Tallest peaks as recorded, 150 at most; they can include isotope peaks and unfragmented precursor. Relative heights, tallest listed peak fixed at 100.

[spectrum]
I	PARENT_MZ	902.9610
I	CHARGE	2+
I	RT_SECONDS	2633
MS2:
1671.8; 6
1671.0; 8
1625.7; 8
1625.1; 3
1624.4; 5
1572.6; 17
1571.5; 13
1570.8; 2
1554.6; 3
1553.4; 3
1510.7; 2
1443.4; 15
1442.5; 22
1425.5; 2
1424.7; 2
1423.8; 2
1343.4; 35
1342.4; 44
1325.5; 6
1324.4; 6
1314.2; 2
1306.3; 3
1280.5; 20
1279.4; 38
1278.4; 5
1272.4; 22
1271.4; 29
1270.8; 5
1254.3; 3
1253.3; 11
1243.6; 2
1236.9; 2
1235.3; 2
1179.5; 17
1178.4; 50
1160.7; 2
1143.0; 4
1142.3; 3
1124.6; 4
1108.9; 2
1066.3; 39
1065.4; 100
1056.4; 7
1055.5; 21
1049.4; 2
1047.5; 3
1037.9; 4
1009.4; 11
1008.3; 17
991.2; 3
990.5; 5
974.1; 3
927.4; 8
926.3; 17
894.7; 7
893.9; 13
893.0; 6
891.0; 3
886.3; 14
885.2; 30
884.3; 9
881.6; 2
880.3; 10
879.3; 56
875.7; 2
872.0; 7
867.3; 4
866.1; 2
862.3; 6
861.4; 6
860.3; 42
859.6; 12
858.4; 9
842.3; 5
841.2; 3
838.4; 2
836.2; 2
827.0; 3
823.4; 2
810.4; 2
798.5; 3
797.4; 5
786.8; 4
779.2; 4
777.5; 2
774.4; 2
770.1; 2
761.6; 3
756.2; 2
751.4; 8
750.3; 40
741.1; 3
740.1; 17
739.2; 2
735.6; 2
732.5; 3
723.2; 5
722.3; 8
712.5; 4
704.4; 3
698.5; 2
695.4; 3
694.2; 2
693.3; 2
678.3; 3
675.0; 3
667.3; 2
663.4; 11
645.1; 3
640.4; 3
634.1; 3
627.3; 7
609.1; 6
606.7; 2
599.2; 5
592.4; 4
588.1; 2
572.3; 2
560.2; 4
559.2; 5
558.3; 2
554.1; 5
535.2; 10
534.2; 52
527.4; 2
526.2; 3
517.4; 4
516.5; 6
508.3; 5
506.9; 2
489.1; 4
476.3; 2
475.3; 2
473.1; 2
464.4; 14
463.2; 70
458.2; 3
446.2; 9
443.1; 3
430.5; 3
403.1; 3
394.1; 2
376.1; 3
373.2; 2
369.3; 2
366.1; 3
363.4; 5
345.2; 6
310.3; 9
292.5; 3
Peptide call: K[+6.0201]VEYTLGEESEAPGQR[+6.0201]
P(correct): 0.99
Mods: a heavy SILAC label on K1 and a heavy SILAC label on R16
Elemental formula: C64[13C]12H121N21O29
Precursor error: +1.8 ppm
Explained intensity: 64%
Bonds covered: 12 of 15
From protein: Eukaryotic translation initiation factor 4 gamma 1 (Eif4g1, Q6NZJ6)
Residues: 1421-1436
Taxon: Mus musculus
Residues the ladder does not order: K1-V2, G14-R16
Labelled peaks: 366.1 y3, 446.2 y4-NH3, 463.2 y4, 464.4 y4 13C, 526.2 b4, 534.2 y5, 535.2 y5 13C, 599.2 a5, 609.1 b5-H2O, 627.3 b5, 722.3 b6-H2O, 750.3 y7, 751.4 y7 13C, 797.4 b7, 798.5 b7 13C, 862.3 y8-NH3, 879.3 y8, 880.3 y8 13C, 893.9 prec-H2O++, 926.3 b8, 927.4 b8 13C, 1008.3 y9, 1009.4 y9 13C, 1055.5 b9, 1056.4 b9 13C, 1065.4 y10, 1066.3 y10 13C, 1142.3 b10, 1178.4 y11, 1179.5 y11 13C, 1271.4 b11, 1272.4 b11 13C, 1279.4 y12, 1280.5 y12 13C, 1324.4 b12-H2O, 1342.4 b12, 1343.4 b12 13C, 1425.5 y13-NH3, 1442.5 y13, 1443.4 y13 13C, 1554.6 y14-NH3, 1571.5 y14

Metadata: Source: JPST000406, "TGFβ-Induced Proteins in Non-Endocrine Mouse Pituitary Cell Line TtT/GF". Organism of origin: Mus musculus. Sample conditions: strain: TtT/GF; material: cultured cells; silac mix: vehicle (light) and TGFβ (heavy); fraction: fraction 4. Digestion was done with trypsin. These spectra were measured on LTQ Orbitrap. Low-resolution MS/MS; allow 0.5 m/z on fragment masses.